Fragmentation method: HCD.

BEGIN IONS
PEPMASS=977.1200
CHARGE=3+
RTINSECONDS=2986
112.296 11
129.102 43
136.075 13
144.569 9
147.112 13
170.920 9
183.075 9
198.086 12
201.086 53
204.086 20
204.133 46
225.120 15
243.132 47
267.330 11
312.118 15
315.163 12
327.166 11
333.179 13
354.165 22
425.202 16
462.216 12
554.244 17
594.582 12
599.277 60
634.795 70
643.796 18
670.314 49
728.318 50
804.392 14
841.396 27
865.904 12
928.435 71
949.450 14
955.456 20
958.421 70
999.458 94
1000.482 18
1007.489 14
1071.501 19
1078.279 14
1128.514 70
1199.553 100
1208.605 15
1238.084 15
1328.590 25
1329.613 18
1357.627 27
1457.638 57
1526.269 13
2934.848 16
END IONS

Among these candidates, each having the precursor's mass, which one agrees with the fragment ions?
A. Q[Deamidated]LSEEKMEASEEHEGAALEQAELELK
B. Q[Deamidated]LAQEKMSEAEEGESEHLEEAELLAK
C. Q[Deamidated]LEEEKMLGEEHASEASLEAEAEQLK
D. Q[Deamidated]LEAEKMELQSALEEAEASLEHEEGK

The answer is D. For the b and y ions, the match counts are 2 for A, 2 for B, 3 for C and 15 for D.

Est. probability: 0.90
Peak annotations:
ion	m/z
y1-H2O	129.102
y1	147.112
EA-H2O internal	183.075
EA internal	201.086
y2	204.133
b2-H2O	225.120
b2	243.132
y3-H2O	315.163
y3	333.179
b3-H2O	354.165
b4-H2O	425.202
y4	462.216
b5-H2O	554.244
y5	599.277
y6	728.318
y7	841.396
b15²⁺	865.904
y8	928.435
y9	999.458
y10	1128.514
y11	1199.553
y12	1328.590
y13	1457.638